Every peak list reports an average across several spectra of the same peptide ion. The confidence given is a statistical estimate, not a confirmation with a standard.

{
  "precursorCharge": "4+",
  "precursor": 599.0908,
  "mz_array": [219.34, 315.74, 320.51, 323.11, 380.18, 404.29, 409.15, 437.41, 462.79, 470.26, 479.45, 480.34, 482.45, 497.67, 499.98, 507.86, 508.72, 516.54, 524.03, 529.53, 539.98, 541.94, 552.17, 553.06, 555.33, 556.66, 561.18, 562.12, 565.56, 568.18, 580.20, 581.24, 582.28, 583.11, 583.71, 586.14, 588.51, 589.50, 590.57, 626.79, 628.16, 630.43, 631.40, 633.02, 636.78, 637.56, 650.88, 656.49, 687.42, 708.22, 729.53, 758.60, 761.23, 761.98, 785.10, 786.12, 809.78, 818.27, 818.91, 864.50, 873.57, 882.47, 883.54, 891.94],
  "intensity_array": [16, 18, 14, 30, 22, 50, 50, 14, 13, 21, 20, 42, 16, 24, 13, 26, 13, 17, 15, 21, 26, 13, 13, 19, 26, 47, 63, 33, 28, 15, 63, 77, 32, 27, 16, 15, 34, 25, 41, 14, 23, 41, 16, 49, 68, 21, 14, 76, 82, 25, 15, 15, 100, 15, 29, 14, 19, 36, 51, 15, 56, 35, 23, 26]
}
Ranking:
1. [iTRAQ8plex]-VILQDFTGVPVLVDLASM[Oxidation]R (confident)
Mods: an iTRAQ 8-plex tag on the N-terminus and oxidation on M18; Elemental formula: C101[13C]7H181N26[15N]O31S; Calculated mass: 2392.3343 Da; Protein match: Aconitate hydratase 2, mitochondrial (ACO2, Q94A28); Location: 184-202; Taxon: Arabidopsis thaliana
Assignments:
y3	409.15
y4	480.34
y6	708.22
y12(2+)	636.78
y13(2+)	687.42
y14(2+)	761.23
y15(2+)	818.91
y16(2+)	882.47
b1	404.29
b3	630.43
b4	758.60
b5	873.57
b12-18(2+)	785.10
b3 isotope	631.40

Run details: The sample was obtained from Arabidopsis thaliana. Fragmentation mode: CID. MS2 resolution: low (0.5 m/z tolerance).